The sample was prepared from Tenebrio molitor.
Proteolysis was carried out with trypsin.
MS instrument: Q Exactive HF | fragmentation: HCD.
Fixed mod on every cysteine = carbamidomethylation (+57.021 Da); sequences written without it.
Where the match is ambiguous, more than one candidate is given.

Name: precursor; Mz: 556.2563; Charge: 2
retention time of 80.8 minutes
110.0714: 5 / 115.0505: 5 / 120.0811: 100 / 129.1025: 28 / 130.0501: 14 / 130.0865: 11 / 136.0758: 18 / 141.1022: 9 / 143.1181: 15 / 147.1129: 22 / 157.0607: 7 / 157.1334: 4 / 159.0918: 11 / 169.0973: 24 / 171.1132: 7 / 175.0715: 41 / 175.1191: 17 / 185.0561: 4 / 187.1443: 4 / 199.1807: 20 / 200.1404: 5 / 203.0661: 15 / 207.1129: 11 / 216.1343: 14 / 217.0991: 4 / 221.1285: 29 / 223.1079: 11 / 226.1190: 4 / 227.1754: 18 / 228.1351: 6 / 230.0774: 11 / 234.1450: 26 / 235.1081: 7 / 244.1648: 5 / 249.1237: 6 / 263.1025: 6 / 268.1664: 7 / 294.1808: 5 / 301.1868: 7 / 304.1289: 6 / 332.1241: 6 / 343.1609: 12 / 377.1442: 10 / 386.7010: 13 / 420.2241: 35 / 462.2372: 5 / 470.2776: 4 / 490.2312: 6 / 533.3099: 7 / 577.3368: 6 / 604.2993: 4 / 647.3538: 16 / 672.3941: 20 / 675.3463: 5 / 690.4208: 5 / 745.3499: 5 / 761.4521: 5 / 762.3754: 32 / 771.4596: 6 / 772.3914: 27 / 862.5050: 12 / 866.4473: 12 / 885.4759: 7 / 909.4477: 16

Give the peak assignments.
147.11 is y1, 234.15 is y2, 420.22 is y3, 533.31 is y4, 647.35 is y5, 762.38 is y6, 909.45 is y7, 203.07 is b2, 129.10 is y1-H2O, 130.09 is y1-NH3, 216.13 is y2-H2O, 745.35 is y6-NH3, 490.23 is y8-NH3^2, 185.06 is b2-H2O, 332.12 is b3-H2O, 175.07 is a2, 200.14 is int NI-CO, 207.11 is int SF-CO, 217.10 is int SF-H2O, 228.14 is int NI, 230.08 is int DN, 235.11 is int SF, 263.10 is int FD, 343.16 is int DNI, 377.14 is int FDN, 120.08 is imm. F, 159.09 is imm. W

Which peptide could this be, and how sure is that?
DSFDNIWSK [99%]
Looks chimeric with: TFTAIYLGPK, 2+, precursor 555.81. Ions: 244.16 is y2, 249.12 is b2, 301.19 is y3, 577.34 is y5, 690.42 is y6, 761.45 is y7, 862.51 is y8